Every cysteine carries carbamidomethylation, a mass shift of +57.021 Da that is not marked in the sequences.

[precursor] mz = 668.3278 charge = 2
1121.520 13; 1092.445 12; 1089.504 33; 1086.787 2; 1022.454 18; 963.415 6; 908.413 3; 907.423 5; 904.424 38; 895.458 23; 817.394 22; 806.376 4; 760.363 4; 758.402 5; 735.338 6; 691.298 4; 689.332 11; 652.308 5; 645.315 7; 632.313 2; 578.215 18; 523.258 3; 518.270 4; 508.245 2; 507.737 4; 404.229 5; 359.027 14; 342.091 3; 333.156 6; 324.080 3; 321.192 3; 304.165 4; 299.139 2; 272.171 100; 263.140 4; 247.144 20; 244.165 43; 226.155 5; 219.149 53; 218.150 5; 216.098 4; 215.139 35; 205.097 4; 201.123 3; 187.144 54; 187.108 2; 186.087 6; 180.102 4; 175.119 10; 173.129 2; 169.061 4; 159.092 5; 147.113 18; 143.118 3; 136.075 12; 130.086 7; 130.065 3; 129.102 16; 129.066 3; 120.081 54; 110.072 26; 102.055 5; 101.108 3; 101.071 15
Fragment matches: 175.119 y1 +R | 272.171 y2 +P | 735.338 y6 | 806.376 y7 +A | 907.423 y8 +T | 1022.454 y9 +D | 1121.520 y10 +V | 215.139 b2 +TL | 187.144 a2 | 136.075 Imm-Y
Ranking:
#1 TLVDTAYNADPR, probability 0.99
Formula: C57H90N16O21
Theoretical neutral mass: 1334.6466 Da
Error: -4.2 ppm
Share of listed intensity explained: 31%
Bonds covered: 7 of 11
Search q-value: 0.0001
Source protein: DnaJ homolog subfamily C member 2 (dnajc2, Q6NWJ4)
Location: 265-276
Taxon: Danio rerio
Measured neutral mass: 1334.641 Da
Stretches of unproven order: T1-L2, Y7-D10

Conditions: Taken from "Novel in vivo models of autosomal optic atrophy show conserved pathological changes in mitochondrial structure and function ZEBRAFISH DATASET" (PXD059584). The sample material stems from Danio rerio. Experimental condition: material: larval heads. Digestion protease: trypsin. Spectra were acquired on Q Exactive. Fragment peaks have been charge-reduced to 1+ wherever their charge could be determined.